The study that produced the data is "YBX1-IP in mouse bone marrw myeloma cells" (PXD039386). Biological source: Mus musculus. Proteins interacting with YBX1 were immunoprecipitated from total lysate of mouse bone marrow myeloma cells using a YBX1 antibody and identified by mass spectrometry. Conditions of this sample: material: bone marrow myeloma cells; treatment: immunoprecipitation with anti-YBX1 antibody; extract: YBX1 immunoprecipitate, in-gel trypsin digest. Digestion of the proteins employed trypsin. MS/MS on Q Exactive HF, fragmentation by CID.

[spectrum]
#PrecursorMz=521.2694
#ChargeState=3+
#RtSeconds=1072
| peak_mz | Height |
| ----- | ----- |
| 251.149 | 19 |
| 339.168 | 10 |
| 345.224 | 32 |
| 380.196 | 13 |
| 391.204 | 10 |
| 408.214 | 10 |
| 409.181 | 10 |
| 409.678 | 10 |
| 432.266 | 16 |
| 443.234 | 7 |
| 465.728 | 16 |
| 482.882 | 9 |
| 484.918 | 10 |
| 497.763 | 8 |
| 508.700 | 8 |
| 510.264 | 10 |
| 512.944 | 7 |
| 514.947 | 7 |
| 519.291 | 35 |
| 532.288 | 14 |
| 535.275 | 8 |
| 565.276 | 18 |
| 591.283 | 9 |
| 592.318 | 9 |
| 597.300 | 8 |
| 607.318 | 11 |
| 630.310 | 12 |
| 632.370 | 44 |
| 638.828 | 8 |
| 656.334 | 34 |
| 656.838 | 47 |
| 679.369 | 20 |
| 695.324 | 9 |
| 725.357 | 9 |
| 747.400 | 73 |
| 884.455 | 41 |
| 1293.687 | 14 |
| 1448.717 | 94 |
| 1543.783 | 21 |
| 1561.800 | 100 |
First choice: LHELNAHDLSSVAR - 0.99
Mods: none
Error: -9.3 ppm
Backbone bonds with an ion: 10 of 13
Source protein: Probable ATP-dependent RNA helicase DHX40 (Dhx40, Q6PE54)
Position in protein: 699-712
Taxon: Mus musculus
Neutral mass: 1560.786 Da
Residues whose order the peaks leave open: V12-R14
Interpreted peaks:
251.149 → b2
345.224 → y3
380.196 → b3
408.214 → b7²⁺
465.728 → b8²⁺
519.291 → y5
535.275 → y10²⁺
607.318 → b5
632.370 → y6
656.334 → y12²⁺
656.838 → y12²⁺ isotope
747.400 → y7
884.455 → y8
1448.717 → y13
1561.800 → prec